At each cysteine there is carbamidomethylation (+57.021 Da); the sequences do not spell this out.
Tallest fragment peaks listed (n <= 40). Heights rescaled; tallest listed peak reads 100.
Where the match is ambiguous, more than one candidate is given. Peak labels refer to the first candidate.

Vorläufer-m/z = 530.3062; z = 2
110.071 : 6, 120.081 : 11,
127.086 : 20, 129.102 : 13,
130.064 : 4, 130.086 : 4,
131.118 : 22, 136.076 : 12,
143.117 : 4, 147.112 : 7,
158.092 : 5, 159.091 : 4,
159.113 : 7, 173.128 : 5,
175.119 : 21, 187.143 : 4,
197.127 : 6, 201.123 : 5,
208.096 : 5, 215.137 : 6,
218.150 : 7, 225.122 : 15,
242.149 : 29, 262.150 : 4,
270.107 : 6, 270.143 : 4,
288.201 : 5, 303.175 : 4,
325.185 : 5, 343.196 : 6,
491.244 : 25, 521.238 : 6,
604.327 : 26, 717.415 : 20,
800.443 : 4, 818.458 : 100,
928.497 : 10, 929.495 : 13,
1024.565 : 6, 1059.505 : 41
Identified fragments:
147.11 → y1
218.15 → y2
491.24 → y5
604.33 → y6
717.42 → y7
818.46 → y8
242.15 → b2
343.20 → b3
129.10 → y1-H2O
130.09 → y1-NH3
201.12 → y2-NH3
800.44 → y8-H2O
929.50 → y9-NH3
225.12 → b2-NH3
325.19 → b3-H2O
187.14 → internal-TL-CO
197.13 → internal-TL-H2O
215.14 → internal-TL
Matches:
  LQTLLGSEAK [near certain, 99%]
Elemental formula: C46H82N12O16
Calculated monoisotopic mass: 1058.5972 Da
Error: +0.6 ppm
Bonds covered: 6 of 9
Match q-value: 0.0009
Protein's organism: Pseudomonas aeruginosa
Measured neutral mass: 1058.598 Da
Order taken from the database: L1-Q2, G6-E8

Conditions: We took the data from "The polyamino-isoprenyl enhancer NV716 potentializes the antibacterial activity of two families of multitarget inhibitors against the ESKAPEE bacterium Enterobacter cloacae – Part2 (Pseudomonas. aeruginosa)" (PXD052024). The sample under study is from Pseudomonas aeruginosa BWHPSA046. Recorded for this sample: strain: PAO1; material: total cell lysate; extract: streptavidin enrichment of desthiobiotin-clicked proteins. The protein sample was treated with trypsin for digestion. The measurements were made on Q Exactive Plus. Charge deconvolution was applied to those fragments whose charge was readable.